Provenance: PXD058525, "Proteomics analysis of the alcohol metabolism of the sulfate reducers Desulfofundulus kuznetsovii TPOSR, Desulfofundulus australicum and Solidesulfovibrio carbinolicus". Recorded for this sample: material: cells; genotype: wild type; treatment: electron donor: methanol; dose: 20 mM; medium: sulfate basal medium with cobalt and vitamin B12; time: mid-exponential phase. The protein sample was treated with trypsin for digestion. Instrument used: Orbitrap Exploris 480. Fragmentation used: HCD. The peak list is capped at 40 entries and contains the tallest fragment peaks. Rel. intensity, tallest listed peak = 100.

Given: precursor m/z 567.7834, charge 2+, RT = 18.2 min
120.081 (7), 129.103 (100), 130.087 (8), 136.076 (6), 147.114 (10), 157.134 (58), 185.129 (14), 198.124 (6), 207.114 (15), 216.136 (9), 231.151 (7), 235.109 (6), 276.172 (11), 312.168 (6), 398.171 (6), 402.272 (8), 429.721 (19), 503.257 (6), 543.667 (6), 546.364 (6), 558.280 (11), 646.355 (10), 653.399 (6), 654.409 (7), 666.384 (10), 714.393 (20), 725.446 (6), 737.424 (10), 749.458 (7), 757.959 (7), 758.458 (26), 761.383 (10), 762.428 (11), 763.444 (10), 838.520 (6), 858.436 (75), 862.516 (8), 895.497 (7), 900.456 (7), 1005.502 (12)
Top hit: SFADPQSNIR (0.35)
Precursor neutral mass: 1133.552 Da
Assigned peaks: immonium F at 120.08, a2 at 207.11, b2 at 235.11, y6 at 714.39, y8 at 900.46